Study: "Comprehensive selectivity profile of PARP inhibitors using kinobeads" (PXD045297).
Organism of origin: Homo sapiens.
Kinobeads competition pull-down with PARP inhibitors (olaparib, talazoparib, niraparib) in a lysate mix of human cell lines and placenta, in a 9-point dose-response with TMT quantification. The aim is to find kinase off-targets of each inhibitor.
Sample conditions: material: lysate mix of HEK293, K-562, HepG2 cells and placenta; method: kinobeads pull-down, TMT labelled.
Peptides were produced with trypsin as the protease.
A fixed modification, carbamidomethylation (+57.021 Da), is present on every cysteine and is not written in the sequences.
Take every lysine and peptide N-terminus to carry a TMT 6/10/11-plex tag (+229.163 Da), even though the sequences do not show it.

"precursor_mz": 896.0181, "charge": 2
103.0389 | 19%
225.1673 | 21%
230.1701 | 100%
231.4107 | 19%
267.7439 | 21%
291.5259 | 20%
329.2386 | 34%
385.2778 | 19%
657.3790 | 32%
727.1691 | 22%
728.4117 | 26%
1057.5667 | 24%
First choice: VAQEAIESLSASK
Probability correct: 80%
Observed mass: 1790.022 Da
Fragment ions: b1 +V = 329.2386 | b4 +AQE = 657.3790 | b5 +A = 728.4117 | b8 +IES = 1057.5667 | cleaved tag = 230.1701